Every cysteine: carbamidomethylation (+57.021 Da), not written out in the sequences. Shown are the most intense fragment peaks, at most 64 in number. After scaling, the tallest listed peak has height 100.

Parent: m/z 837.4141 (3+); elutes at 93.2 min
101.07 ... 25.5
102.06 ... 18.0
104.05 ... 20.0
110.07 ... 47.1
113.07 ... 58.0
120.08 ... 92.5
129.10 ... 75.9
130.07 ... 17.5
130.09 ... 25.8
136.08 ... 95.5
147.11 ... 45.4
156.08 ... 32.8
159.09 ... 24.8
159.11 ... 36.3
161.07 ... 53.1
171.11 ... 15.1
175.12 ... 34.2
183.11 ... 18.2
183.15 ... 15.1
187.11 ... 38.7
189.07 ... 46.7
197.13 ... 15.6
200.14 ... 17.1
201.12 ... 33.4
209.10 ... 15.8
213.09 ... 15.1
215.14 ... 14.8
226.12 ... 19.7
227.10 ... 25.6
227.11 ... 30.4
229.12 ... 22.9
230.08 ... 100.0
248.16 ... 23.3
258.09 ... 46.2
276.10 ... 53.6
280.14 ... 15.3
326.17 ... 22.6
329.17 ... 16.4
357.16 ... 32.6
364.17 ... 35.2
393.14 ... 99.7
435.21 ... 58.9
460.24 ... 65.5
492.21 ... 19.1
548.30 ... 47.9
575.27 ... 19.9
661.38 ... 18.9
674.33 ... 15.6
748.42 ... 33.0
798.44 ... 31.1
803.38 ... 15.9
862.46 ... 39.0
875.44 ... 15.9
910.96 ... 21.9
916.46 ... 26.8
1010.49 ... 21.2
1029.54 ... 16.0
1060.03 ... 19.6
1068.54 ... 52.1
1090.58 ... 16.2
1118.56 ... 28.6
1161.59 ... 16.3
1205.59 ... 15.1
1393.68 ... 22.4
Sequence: GMSVSDLADKLSTDDLNSLIAHAH, 99%
Molecular formula: C105H172N30O39S
Calculated monoisotopic mass: 2509.2119 Da
Error: +3.4 ppm
Intensity explained: 37%
Protein: MICOS complex subunit MIC60 (IMMT, Q16891)
Taxon: Homo sapiens
Precursor neutral mass: 2509.220 Da
Stretches of unproven order: G1-M2, S5-L7, D9-L11, S12-T13, D14-L16
Ion assignments: 156.08 (y1); 227.11 (y2); 364.17 (y3); 435.21 (y4); 548.30 (y5); 661.38 (y6); 748.42 (y7); 862.46 (y8); 1205.59 (y11); 1393.68 (y13); 875.44 (y16^2+); 910.96 (y17^2+); 1068.54 (y20^2+); 1161.59 (y22^2+); 189.07 (b2); 276.10 (b3); 209.10 (y2-18); 1060.03 (y20-17^2+); 258.09 (b3-18); 357.16 (b4-18); 161.07 (a2); 280.14 (int. AHA); 104.05 (imm M); 110.07 (imm H)

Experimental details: The sample originates from Homo sapiens. Experimental condition: material: bladder tissue; method: LC-MS/MS, Q Exactive HF. MS2 fragmentation method: HCD.